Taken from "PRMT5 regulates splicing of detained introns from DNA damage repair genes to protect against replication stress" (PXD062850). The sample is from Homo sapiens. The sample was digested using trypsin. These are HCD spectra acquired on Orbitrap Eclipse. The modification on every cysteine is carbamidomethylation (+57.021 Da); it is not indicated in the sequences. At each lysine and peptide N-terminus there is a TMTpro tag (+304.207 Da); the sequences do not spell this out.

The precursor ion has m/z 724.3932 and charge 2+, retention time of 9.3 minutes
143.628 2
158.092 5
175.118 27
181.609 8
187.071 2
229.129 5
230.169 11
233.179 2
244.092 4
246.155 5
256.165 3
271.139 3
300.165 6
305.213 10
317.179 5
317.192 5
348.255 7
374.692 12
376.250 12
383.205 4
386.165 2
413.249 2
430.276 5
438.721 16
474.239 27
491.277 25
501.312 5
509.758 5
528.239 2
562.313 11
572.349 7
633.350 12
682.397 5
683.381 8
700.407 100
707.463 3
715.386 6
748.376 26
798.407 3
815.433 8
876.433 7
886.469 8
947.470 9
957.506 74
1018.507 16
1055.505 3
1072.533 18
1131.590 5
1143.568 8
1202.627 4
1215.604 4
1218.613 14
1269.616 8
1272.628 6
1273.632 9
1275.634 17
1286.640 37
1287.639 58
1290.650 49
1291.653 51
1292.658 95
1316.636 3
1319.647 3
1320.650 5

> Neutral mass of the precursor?
Using (m/z − 1.00728) × 2, the mass is 1446.772 Da.

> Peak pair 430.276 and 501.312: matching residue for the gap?
The spacing comes out at 71.036. That corresponds to alanine (A), residue mass 71.037.

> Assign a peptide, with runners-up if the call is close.
ADAADQAALAAR
Match probability: 0.99
Alternatives: none close

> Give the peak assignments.
| m/z | ion |
|---|---|
| 700.407 | y7 |
| 957.506 | y10 |
| 175.118 | y1 |
| 748.376 | b5 |
| 491.277 | b2 |
| 1072.533 | y11 |
| 1018.507 | b8 |
| 376.250 | b1 |
| 633.350 | b4 |
| 562.313 | b3 |
| 305.213 | tag ion |
| 947.470 | b7 |
| 683.381 | y7-NH3 |
| 815.433 | y8 |
| 886.469 | y9 |
| 348.255 | a1 |
| 876.433 | b6 |
| 572.349 | y6 |
| 715.386 | precursor-H2O++ |
| 300.165 | y3-NH3 |
| 430.276 | y4 |
| 501.312 | y5 |
| 1131.590 | b9 |
| 229.129 | y2-NH3 |
| 158.092 | y1-NH3 |
| 246.155 | y2 |
| 317.192 | y3 |
| 244.092 | internal-DQ |
| 1202.627 | b10 |
| 1055.505 | y11-NH3 |
| 256.165 | internal-AAL |
| 798.407 | y8-NH3 |
| 271.139 | internal-QAA |
| 386.165 | internal-AADQ |
| 413.249 | y4-NH3 |
| 187.071 | internal-DA |

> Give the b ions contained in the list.
b1, b2, b3, b4, b5, b6, b7, b8, b9 and b10.

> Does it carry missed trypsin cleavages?
Missed sites: 0.

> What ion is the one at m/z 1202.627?
Peak m/z 1202.627 -> b10: the first 10 residues (ADAADQAALA), charge 1+.

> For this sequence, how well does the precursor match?
The calculated m/z equals 724.3948; accordingly, the error equals -2.3 ppm.